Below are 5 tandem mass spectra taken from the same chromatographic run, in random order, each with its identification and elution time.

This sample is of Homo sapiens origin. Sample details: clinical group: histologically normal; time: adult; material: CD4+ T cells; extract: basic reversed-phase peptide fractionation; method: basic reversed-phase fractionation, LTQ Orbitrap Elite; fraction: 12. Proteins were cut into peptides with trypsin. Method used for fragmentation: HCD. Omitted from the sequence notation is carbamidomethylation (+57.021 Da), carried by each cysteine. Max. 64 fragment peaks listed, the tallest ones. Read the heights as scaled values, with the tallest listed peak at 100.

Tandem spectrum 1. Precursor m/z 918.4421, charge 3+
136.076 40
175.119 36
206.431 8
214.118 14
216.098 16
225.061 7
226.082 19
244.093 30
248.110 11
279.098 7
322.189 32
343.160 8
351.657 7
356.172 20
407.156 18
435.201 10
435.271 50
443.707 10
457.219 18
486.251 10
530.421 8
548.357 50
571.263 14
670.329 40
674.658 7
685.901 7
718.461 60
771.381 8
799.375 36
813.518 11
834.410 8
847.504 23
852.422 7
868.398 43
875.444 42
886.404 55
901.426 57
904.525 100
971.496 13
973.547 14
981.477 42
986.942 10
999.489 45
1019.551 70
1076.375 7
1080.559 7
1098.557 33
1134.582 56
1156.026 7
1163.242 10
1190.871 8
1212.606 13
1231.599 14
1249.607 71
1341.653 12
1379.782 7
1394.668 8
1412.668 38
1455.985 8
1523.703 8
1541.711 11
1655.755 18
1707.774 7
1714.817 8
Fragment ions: 175.119 y(1)+ +R, 322.189 y(2)+ +F, 435.271 y(3)+ +L, 548.357 y(4)+ +I, 718.461 y(6)+ +GI, 847.504 y(7)+ +E, 904.525 y(8)+ +G, 1019.551 y(9)+ +N(+0.98), 1134.582 y(10)+ +D, 1249.607 y(11)+ +D, 1412.668 y(12)+ +Y, 1541.711 y(13)+ +E, 1655.755 y(14)+ +N, 356.172 b(3)+ +FAH, 457.219 b(4)+ +T, 571.263 b(5)+ +N, 670.329 b(6)+ +V, 799.375 b(7)+ +E, 886.404 b(8)+ +S, 443.707 b(8)++, 999.489 b(9)+ +L, 1098.557 b(10)+ +V, 1212.606 b(11)+ +N, 1341.653 b(12)+ +E, 1231.599 y(11)-H2O+, 1394.668 y(12)-H2O+, 1523.703 y(13)-H2O+, 868.398 b(8)-H2O+, 981.477 b(9)-H2O+, 771.381 a(7)+, 971.496 a(9)+, 214.118 int NV, 216.098 int TN, 226.082 int NE-H2O, 244.093 int NE, 279.098 int YD, 343.160 int NVE, 407.156 int NEY, 136.076 immonium Y
Peptide: FAHTNVESLVNEYDDN(+0.98)GEGIILFR - 99%
RT (min): 67.0

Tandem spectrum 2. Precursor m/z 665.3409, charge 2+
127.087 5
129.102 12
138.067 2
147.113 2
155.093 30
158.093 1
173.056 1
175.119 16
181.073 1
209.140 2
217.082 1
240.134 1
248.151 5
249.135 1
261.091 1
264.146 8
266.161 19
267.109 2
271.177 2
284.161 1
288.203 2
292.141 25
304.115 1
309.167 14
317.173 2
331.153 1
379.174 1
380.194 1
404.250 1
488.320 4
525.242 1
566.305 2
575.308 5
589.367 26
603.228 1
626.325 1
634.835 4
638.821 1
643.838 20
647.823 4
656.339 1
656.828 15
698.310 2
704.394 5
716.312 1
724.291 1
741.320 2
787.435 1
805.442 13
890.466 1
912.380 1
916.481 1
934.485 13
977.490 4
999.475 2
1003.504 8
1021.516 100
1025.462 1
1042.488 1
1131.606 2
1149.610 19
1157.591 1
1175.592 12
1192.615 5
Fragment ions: 175.119 y(1)+ +R, 288.203 y(2)+ +I, 488.320 y(4)+ +SL, 589.367 y(5)+ +T, 704.394 y(6)+ +D, 805.442 y(7)+ +T, 934.485 y(8)+ +E, 1021.516 y(9)+ +S, 1149.610 y(10)+ +K, 575.308 y(10)++, 181.073 b(1)+ +(+43.01)-H, 309.167 b(2)+ +K, 525.242 b(4)+ +SE, 741.320 b(6)+ +TD, 1042.488 b(9)+ +TSL, 158.093 y(1)-NH3+, 271.177 y(2)-NH3+, 787.435 y(7)-H2O+, 916.481 y(8)-H2O+, 1003.504 y(9)-H2O+, 1131.606 y(10)-H2O+, 566.305 y(10)-H2O++, 292.141 b(2)-NH3+, 379.174 b(3)-NH3+, 724.291 b(6)-NH3+, 1025.462 b(9)-NH3+, 656.339 precursor-H2O++, 656.828 precursor-NH3++, 217.082 int SE, 304.115 int DTS
Peptide: (+43.01)-HKSETDTSLIR - 99%
RT (min): 21.0

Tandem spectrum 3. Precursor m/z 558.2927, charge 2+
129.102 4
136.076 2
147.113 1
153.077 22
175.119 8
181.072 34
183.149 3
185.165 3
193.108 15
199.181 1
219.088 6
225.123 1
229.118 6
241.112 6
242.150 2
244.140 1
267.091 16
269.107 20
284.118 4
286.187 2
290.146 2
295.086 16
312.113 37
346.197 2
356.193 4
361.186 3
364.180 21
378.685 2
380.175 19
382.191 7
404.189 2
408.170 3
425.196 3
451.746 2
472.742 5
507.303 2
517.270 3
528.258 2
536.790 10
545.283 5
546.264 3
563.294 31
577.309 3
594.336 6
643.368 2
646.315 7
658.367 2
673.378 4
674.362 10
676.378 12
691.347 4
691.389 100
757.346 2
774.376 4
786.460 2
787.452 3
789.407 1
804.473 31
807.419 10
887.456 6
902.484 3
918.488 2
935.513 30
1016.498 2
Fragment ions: 147.113 y(1)+ +K, 507.303 y(4)+ +GFR, 594.336 y(5)+ +S, 691.389 y(6)+ +P, 346.197 y(6)++, 804.473 y(7)+ +L, 935.513 y(8)+ +M, 181.072 b(1)+ +(+43.01)-H, 312.113 b(2)+ +M, 425.196 b(3)+ +L, 129.102 y(1)-H2O+, 286.187 y(2)-NH3+, 577.309 y(5)-NH3+, 673.378 y(6)-H2O+, 674.362 y(6)-NH3+, 786.460 y(7)-H2O+, 787.452 y(7)-NH3+, 918.488 y(8)-NH3+, 153.077 a(1)+, 284.118 a(2)+, 545.283 int PSGFR
Peptide: (+43.01)-HMLPSGFRK - 99%
RT (min): 31.1

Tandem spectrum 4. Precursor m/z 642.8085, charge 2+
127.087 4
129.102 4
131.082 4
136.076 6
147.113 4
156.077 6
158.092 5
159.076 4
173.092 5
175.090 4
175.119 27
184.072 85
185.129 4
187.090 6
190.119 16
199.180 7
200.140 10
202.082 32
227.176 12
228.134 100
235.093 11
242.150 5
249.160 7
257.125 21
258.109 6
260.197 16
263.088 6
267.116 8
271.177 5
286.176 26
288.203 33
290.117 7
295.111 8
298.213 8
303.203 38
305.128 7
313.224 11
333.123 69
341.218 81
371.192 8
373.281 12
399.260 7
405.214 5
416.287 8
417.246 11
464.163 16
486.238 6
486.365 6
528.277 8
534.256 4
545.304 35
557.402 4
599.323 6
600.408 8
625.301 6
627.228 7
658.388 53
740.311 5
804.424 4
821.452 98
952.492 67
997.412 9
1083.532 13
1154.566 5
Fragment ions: 175.119 y(1)+ +R, 288.203 y(2)+ +L, 417.246 y(3)+ +E, 545.304 y(4)+ +Q, 658.388 y(5)+ +I, 821.452 y(6)+ +Y, 952.492 y(7)+ +M, 1083.532 y(8)+ +M, 1154.566 y(9)+ +A, 202.082 b(2)+ +(+43.01)-SA, 333.123 b(3)+ +M, 464.163 b(4)+ +M, 627.228 b(5)+ +Y, 740.311 b(6)+ +I, 997.412 b(8)+ +QE, 158.092 y(1)-NH3+, 271.177 y(2)-NH3+, 528.277 y(4)-NH3+, 804.424 y(6)-NH3+, 184.072 b(2)-H2O+, 305.128 a(3)+, 235.093 int MM-CO, 242.150 int IQ, 258.109 int QE, 263.088 int MM, 267.116 int MY-CO, 295.111 int MY, 371.192 int IQE, 405.214 int YIQ, 534.256 int YIQE, 136.076 immonium Y
Peptide: (+43.01)-SAMMYIQELR - 99%
RT (min): 68.7

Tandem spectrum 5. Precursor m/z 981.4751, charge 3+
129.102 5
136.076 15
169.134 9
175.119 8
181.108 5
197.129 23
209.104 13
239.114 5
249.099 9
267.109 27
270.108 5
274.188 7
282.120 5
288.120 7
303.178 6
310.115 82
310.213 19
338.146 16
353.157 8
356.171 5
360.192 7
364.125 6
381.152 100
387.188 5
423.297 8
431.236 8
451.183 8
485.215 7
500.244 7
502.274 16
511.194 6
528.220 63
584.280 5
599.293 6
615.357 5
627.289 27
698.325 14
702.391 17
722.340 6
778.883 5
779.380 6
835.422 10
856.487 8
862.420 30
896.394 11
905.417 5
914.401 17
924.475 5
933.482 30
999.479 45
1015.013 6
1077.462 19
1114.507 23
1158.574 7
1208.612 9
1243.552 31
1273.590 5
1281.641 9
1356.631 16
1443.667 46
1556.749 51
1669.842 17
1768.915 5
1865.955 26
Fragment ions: 175.119 y(1)+ +R, 303.178 y(2)+ +Q, 431.236 y(3)+ +Q, 502.274 y(4)+ +A, 615.357 y(5)+ +I, 702.391 y(6)+ +S, 862.420 y(7)+ +C, 999.479 y(8)+ +H, 500.244 y(8)++, 1114.507 y(9)+ +D, 1243.552 y(10)+ +E, 1356.631 y(11)+ +I, 1443.667 y(12)+ +S, 722.340 y(12)++, 1556.749 y(13)+ +L, 778.883 y(13)++, 1669.842 y(14)+ +I, 835.422 y(14)++, 1768.915 y(15)+ +V, 1865.955 y(16)+ +P, 933.482 y(16)++, 1015.013 y(17)++ +Y, 1158.574 y(20)++ +ASE, 1281.641 y(22)++ +FV, 310.115 b(2)+ +(+43.01)-EH, 381.152 b(3)+ +A, 528.220 b(4)+ +F, 627.289 b(5)+ +V, 698.325 b(6)+ +A, 914.401 b(8)+ +SE, 1077.462 b(9)+ +Y, 1273.590 b(11)+ +PV, 924.475 y(16)-H2O++, 896.394 b(8)-H2O+, 282.120 a(2)+, 353.157 a(3)+, 599.293 a(5)+, 169.134 int PV-CO, 181.108 int HA-CO, 197.129 int PV, 209.104 int HA, 270.108 int ASE-H2O, 288.120 int ASE, 310.213 int PVI, 356.171 int HAF, 360.192 int YPV, 387.188 int VASE, 423.297 int PVIL, 451.183 int ASEY, 136.076 immonium Y, 779.380 y(13)++ 13C
Peptide: (+43.01)-EHAFVASEYPVILSIEDHCSIAQQR - 99%
RT (min): 65.5